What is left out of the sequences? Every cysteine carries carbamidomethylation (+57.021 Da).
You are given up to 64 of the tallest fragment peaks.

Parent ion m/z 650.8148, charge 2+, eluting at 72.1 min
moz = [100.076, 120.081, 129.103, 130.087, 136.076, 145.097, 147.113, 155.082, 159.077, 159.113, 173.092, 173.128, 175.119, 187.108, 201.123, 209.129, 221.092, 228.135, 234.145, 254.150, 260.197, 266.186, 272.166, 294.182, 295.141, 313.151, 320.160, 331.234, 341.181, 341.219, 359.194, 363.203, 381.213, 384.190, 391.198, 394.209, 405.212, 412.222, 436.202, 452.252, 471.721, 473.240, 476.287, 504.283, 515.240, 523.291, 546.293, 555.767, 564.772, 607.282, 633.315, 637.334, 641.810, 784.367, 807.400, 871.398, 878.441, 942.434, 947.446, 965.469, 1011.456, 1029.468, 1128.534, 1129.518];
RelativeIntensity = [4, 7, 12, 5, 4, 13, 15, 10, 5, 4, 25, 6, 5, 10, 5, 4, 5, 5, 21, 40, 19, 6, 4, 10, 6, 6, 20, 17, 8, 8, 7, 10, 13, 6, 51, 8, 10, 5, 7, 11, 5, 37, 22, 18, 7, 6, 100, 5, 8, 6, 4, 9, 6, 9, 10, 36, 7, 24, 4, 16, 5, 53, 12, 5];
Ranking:
1. ATVSASM(+15.99)NAAFSK	99%
PTMs: oxidation on M7; Elemental formula: C54H89N15O20S
Matched peaks:
1029.468	y10
254.150	b3-H2O
871.398	y8
173.092	b2
942.434	y9
234.145	y2
965.469	y10-CH4SO
147.113	y1
381.213	y3
145.097	a2
129.103	y1-H2O
1128.534	y11
452.252	y4
807.400	y8-CH4SO
187.108	internal VS
155.082	b2-H2O
363.203	y3-H2O
784.367	y7
637.334	y6
341.181	b4-H2O
564.772	y11^2
878.441	y9-CH4SO
120.081	imm(F)
515.240	y10^2
436.202	y8^2
359.194	b4
641.810	parent-H2O^2
173.128	internal TV-CO
523.291	y5
159.077	internal SA
471.721	y9^2
201.123	internal TV
1011.456	y10-H2O
412.222	b5-H2O
130.087	y1-NH3
555.767	y11-H2O^2
159.113	internal VS-CO

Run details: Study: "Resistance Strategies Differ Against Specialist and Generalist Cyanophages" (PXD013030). Sample details: organism: Synechococcus; treatment: cyanophage infection. Digestion was done with trypsin. Acquisition details: instrument Q Exactive, fragmentation HCD.